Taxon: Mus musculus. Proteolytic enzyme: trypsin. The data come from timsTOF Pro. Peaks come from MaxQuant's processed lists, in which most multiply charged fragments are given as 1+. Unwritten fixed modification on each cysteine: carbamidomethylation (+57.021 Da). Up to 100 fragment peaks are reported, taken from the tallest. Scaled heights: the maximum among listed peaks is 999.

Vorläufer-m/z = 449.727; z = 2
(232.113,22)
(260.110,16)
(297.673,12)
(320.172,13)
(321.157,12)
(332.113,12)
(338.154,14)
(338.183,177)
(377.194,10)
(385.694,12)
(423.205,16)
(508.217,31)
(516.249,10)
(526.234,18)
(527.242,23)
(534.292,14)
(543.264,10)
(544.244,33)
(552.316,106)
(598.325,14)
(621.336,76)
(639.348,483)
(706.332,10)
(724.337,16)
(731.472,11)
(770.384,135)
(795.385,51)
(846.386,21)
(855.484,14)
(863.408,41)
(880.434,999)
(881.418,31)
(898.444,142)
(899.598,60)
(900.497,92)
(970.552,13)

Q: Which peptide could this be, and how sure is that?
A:
1. MAGSK(+86.04)YR [very likely, 90%]

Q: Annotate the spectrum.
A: [(639.348, "y4"), (338.183, "y2"), (898.444, "precursor"), (552.316, "y3"), (621.336, "y4-H2O"), (544.244, "b5-NH3"), (232.113, "a3"), (260.110, "b3"), (724.337, "b6"), (320.172, "y2-H2O"), (321.157, "y2-NH3"), (543.264, "b5-H2O"), (706.332, "b6-H2O")]

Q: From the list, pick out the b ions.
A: b3 and b6.

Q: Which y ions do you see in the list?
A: y2, y3 and y4.

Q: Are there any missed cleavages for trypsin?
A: It has none.